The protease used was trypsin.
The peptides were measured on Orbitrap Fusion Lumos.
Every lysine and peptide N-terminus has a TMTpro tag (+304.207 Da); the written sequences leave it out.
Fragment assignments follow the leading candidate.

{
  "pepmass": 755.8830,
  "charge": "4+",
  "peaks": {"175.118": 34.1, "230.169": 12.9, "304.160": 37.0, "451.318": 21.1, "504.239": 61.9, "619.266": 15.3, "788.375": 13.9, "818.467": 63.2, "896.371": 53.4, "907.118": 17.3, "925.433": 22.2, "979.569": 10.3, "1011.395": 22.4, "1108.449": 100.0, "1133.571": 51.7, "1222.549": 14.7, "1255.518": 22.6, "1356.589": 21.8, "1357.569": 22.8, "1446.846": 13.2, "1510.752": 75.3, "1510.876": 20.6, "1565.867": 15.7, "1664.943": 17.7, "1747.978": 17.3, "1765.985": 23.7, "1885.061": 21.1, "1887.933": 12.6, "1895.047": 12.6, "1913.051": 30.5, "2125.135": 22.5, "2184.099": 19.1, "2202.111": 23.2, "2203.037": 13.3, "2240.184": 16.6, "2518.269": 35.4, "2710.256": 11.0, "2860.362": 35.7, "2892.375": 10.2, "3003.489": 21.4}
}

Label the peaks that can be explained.
175.118 (y1 +R); 304.160 (y2 +E); 504.239 (y4 +AE); 619.266 (y5 +D); 896.371 (y7 +NY); 1011.395 (y8 +D); 1108.449 (y9 +P); 1255.518 (y10 +F); 1887.933 (y13 +KVT); 2203.037 (y16 +AED); 818.467 (b4); 1133.571 (b7 +AED); 1565.867 (b8 +K); 1664.943 (b9 +V); 1765.985 (b10 +T); 1913.051 (b11 +F); 2125.135 (b13 +PD); 1747.978 (b10-H2O); 1895.047 (b11-H2O); 1885.061 (a11); 1510.752 (prec 2+)

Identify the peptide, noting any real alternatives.
1. IREDAEDKVTFPDNYDAEER: 0.99

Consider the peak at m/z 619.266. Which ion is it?
The peak at m/z 619.266 belongs to y5, i.e. the last 5 residues (DAEER), charge 1+.